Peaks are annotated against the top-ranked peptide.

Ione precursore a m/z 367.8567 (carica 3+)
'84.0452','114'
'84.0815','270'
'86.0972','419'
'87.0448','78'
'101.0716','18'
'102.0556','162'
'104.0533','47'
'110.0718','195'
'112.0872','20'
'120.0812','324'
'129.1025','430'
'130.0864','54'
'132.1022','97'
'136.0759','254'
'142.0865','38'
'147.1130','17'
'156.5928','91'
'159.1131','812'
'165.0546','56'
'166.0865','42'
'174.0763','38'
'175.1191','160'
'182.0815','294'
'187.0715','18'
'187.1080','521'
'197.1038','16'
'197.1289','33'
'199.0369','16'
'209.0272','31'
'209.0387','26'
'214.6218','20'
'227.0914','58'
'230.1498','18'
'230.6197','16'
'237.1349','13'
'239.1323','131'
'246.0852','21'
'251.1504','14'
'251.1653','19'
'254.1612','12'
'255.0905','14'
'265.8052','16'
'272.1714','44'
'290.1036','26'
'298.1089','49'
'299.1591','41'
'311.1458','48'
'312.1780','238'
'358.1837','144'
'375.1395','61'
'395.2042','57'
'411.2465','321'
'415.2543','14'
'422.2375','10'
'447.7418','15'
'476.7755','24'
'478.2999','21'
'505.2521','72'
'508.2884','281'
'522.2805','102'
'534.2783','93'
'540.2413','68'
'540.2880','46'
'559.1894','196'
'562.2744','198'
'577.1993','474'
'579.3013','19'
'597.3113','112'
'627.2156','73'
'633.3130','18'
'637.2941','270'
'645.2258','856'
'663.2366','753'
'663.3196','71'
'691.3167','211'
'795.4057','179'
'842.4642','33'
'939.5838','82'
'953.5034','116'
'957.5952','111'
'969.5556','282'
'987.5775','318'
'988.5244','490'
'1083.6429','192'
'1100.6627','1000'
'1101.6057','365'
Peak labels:
m/z 175.1191: y1+
m/z 312.1780: y2+
m/z 156.5928: y2++
m/z 411.2465: y3+
m/z 540.2880: y4+
m/z 597.3113: y5+
m/z 299.1591: y5++
m/z 358.1837: b4+
m/z 505.2521: b5+
m/z 562.2744: b6+
m/z 691.3167: b7+
m/z 522.2805: y4-H2O+
m/z 579.3013: y5-H2O+
m/z 197.1038: b2-NH3+
m/z 534.2783: a6+
m/z 663.3196: a7+
m/z 84.0452: imm E-H2O
m/z 102.0556: imm E
m/z 110.0718: imm H
m/z 112.0872: imm R-NH3
m/z 120.0812: imm F
Peptide call: GRGSFGEVHR
Posterior probability: 99%
Close rivals: nothing close
PTMs: none
Formula: C46H72N18O14
Theoretical neutral mass: 1100.5475 Da
Mass error: +0.7 ppm
Bond coverage: 6 of 9
Protein's organism: Homo sapiens
Neutral mass: 1100.548 Da
Stretches of unproven order: G1-S4

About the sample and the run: The sample is from Homo sapiens. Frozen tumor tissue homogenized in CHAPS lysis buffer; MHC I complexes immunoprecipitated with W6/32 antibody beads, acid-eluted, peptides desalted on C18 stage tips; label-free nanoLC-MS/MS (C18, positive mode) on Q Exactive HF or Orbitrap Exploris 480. Sample conditions: material: lung tumor tissue; clinical group: non-small cell lung carcinoma; extract: MHC class I immunoprecipitation (W6/32), eluted peptides. Protease treatment was omitted before the peptides were measured.